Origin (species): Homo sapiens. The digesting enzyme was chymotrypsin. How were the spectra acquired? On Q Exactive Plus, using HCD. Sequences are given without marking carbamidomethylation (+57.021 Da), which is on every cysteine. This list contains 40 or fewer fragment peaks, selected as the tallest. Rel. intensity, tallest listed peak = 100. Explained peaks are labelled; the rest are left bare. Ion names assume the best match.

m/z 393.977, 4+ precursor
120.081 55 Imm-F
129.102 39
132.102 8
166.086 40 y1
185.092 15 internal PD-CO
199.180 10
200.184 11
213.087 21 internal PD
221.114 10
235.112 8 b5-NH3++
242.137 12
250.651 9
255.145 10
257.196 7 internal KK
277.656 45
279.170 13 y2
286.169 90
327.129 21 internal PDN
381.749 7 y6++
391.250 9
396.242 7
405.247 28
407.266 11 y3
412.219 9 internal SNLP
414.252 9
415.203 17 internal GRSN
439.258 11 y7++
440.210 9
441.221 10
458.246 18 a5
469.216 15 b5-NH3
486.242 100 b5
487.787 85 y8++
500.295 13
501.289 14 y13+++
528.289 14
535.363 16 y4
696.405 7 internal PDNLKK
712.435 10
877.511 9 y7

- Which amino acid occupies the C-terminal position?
  F = phenylalanine.

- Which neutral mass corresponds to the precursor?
  1571.879 Da; that is (m/z − 1.00728) times 4.

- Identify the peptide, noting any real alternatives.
  AGRSNLPDNLKKLF (confident, 99%)